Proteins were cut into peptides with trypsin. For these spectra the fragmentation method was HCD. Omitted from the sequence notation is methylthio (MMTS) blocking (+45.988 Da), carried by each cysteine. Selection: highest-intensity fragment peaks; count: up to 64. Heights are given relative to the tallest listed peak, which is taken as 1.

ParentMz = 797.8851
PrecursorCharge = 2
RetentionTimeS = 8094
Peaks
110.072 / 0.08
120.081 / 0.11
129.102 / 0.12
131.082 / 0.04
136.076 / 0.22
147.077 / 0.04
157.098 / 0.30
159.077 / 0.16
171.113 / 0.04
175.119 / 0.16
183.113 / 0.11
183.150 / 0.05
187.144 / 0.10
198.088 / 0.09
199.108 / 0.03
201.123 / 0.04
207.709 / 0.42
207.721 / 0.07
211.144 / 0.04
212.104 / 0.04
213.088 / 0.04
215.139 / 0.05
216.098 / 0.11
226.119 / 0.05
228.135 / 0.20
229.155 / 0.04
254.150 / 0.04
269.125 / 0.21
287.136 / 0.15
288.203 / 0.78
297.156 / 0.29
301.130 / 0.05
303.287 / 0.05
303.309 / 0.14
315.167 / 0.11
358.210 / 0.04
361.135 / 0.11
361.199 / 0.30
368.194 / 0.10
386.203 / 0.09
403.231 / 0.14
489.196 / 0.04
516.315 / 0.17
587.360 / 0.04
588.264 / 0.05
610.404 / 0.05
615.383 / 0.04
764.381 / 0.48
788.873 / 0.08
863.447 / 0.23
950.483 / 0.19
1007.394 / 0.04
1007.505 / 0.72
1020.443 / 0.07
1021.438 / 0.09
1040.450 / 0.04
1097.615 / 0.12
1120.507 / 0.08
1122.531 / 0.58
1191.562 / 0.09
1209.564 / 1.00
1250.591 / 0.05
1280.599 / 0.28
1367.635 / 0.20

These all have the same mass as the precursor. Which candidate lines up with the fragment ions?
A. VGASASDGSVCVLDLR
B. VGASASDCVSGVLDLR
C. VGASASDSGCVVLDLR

Candidate A, VGASASDGSVCVLDLR.

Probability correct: 99%
Labelled peaks:
  175.119 y1
  288.203 y2
  403.231 y3
  516.315 y4
  615.383 y5
  764.381 y6
  863.447 y7
  950.483 y8
  1007.505 y9
  1122.531 y10
  1209.564 y11
  1280.599 y12
  1367.635 y13
  157.098 b2
  228.135 b3
  315.167 b4
  386.203 b5
  588.264 b7
  1191.562 y11-18
  297.156 b4-18
  368.194 b5-18
  129.102 a2
  358.210 a5
  788.873 parent-18^2
  131.082 int AS-28
  159.077 int AS
  198.088 int GAS-18
  216.098 int GAS
  287.136 int GASA
  361.135 int SASD